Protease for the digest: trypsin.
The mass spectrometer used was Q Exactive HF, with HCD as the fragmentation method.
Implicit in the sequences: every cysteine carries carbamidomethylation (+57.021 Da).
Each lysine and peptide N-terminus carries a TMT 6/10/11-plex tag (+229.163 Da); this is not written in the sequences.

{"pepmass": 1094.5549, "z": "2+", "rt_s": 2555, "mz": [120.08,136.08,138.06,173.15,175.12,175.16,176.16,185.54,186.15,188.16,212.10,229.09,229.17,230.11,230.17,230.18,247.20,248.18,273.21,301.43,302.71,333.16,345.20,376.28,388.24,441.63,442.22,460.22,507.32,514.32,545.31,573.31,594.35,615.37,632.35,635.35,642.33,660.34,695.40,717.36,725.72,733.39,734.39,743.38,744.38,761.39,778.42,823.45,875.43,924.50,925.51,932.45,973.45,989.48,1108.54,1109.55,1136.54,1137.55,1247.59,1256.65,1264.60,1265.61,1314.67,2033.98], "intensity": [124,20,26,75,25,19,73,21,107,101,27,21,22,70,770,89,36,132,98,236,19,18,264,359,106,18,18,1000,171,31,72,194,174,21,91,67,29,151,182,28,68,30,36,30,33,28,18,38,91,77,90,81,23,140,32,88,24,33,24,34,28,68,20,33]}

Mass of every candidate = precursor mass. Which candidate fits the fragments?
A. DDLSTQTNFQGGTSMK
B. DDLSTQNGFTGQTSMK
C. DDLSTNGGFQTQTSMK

Option C: DDLSTNGGFQTQTSMK.

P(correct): 0.99
Interpreted peaks:
460.22 → b2
230.17 → intact tag
376.28 → y1
345.20 → b1
573.31 → b3
695.40 → y4
594.35 → y3
507.32 → y2
660.34 → b4
989.48 → b8
120.08 → imm F
632.35 → a4
875.43 → b6
925.51 → y6 13C
932.45 → b7
924.50 → y6
545.31 → a3
230.11 → QT internal
823.45 → y5
1256.65 → y9
1137.55 → b9 13C
1108.54 → a9
733.39 → a5
743.38 → b5-H2O
642.33 → b4-H2O
761.39 → b5
1264.60 → b10
212.10 → QT-H2O internal
1136.54 → b9
229.09 → NGG internal
333.16 → GFQ internal
442.22 → b2-H2O